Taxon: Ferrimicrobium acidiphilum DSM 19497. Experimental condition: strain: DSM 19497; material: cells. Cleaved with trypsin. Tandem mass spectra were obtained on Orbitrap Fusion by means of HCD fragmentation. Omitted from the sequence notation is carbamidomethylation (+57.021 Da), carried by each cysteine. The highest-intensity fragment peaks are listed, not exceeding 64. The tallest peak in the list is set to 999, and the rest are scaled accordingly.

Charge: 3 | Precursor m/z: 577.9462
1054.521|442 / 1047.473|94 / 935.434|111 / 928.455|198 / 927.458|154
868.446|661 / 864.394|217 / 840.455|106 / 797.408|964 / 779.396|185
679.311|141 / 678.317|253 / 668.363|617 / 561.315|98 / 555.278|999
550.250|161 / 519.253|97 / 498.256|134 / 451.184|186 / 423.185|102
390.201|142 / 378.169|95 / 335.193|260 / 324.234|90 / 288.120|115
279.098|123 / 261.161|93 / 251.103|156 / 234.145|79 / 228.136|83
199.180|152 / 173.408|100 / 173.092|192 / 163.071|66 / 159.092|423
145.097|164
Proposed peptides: {"ATDYVQWAELGYTSK": "99%"}
Modified residues: none | Precursor error: +0.9 ppm | Intensity explained: 84% | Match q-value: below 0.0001 | From protein: Bacterial extracellular solute-binding protein (FEAC_02050, A0A0D8FX36) | Observed mass: 1730.817 Da | Specificity: one end was not made by the enzyme
Annotation: 145.097 a2, 159.092 y3-H2O++, 173.092 b2, 228.136 internal-VQ, 234.145 y2, 251.103 internal-DY-CO, 279.098 internal-DY, 288.120 b3, 335.193 y3, 378.169 internal-DYV, 390.201 y7-H2O++, 423.185 a4, 451.184 b4, 498.256 y4, 519.253 y9-NH3++, 550.250 b5, 555.278 y5, 668.363 y6, 678.317 b6, 779.396 y7-H2O, 797.408 y7, 864.394 b7, 868.446 y8, 935.434 b8, 1054.521 y9